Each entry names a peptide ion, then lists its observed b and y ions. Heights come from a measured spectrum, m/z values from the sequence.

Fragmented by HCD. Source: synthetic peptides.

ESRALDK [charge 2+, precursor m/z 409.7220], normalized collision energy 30
147.113	65	y1
217.082	2	b2
262.140	25	y2
345.201	27	y6^2
373.183	8	b3
375.224	4	y3
444.220	10	b4
446.261	3	y4
557.304	25	b5
602.362	2	y5
672.331	100	b6
689.394	10	y6

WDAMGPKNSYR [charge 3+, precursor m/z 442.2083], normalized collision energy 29
175.119	12	y1
302.114	4	b2
334.180	3	y5^2
338.182	4	y2
382.706	16	y6^2
411.217	48	y7^2
425.214	13	y3
476.737	29	y8^2
512.256	36	y9^2
539.257	32	y4
569.769	100	y10^2
667.352	9	y5
764.405	17	y6
821.426	41	y7
952.467	6	y8

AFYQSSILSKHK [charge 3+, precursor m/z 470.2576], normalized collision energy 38
147.113	36	y1
219.113	41	b2
284.172	100	y2
306.695	3	y5^2
363.237	4	y6^2
382.176	5	b3
412.267	18	y3
450.269	12	y8^2
499.299	70	y4
514.298	5	y9^2
595.830	11	y10^2
612.383	63	y5
725.467	22	y6
812.499	27	y7
899.531	84	y8
1027.589	9	y9

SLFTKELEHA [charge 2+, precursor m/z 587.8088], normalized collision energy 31
201.123	60	b2
227.114	50	y2
348.192	18	b3
356.156	12	y3
363.693	11	y6^2
414.217	22	y7^2
449.239	11	b4
469.241	13	y4
487.751	100	y8^2
543.285	27	b9^2
544.293	17	y9^2
598.283	27	y5
706.377	8	b6
726.378	43	y6
819.461	7	b7
827.426	72	y7
948.504	27	b8
974.494	78	y8

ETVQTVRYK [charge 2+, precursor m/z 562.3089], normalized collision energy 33
147.113	6	y1
231.098	23	b2
310.176	7	y2
330.166	2	b3
397.730	9	y6^2
447.264	26	y7^2
458.225	2	b4
466.277	18	y3
497.788	12	y8^2
565.346	23	y4
666.393	89	y5
794.452	100	y6
814.442	7	b7
893.520	41	y7
977.505	6	b8
994.568	2	y8

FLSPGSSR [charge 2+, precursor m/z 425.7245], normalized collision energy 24
252.132	20	y5^2
261.160	35	b2
295.648	21	y6^2
348.192	13	b3
349.183	2	y3
406.204	8	y4
503.257	51	y5
590.289	100	y6
703.373	6	y7

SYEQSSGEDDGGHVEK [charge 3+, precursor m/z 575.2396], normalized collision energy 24
147.113	6	y1
251.103	47	b2
276.155	5	y2
313.666	5	y6^2
371.180	3	y7^2
375.224	3	y3
380.145	14	b3
428.693	5	y8^2
493.215	3	y9^2
508.204	5	b4
512.283	2	y4
521.725	20	y10^2
565.241	20	y11^2
595.236	2	b5
608.757	51	y12^2
626.326	6	y6
672.787	37	y13^2
737.308	100	y14^2
741.353	6	y7
818.840	4	y15^2
856.380	8	y8
1042.444	6	y10
1129.476	3	y11
1216.508	5	y12

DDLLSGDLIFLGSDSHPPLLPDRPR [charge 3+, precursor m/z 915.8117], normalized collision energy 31
175.119	3	y1
214.640	2	y3^2
231.061	30	b2
272.172	4	y2
320.680	4	y5^2
344.145	90	b3
377.222	2	y6^2
428.273	18	y3
433.764	1	y7^2
457.229	13	b4
482.290	3	y8^2
530.817	18	y9^2
544.261	6	b5
599.346	3	y10^2
601.283	1	b6
640.353	4	y5
642.862	23	y11^2
700.376	2	y12^2
716.310	5	b7
743.892	3	y13^2
753.437	1	y6
772.402	17	y14^2
828.944	12	y15^2
902.479	32	y16^2
942.478	1	b9
959.021	19	y17^2
1015.563	18	y18^2
1060.626	5	y9
1073.076	9	y19^2
1089.546	1	b10
1101.587	39	y20^2
1102.068	49	b21^2
1145.103	100	y21^2
1197.685	1	y10
1201.645	29	y22^2
1202.630	24	b11
1258.187	2	y23^2
1284.717	5	y11

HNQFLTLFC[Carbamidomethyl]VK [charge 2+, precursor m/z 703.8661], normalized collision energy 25
147.113	22	y1
246.181	20	y2
252.109	100	b2
371.188	2	b6^2
380.168	25	b3
406.212	32	y3
427.730	7	b7^2
501.264	14	b8^2
527.236	22	b4
553.280	31	y4
581.279	5	b9^2
630.813	1	b10^2
635.337	16	y10^2
640.320	25	b5
666.364	20	y5
741.368	15	b6
767.412	40	y6
854.452	24	b7
880.496	33	y7
1001.520	22	b8
1027.564	48	y8
1155.623	73	y9
1161.551	21	b9
1260.619	16	b10
1269.666	66	y10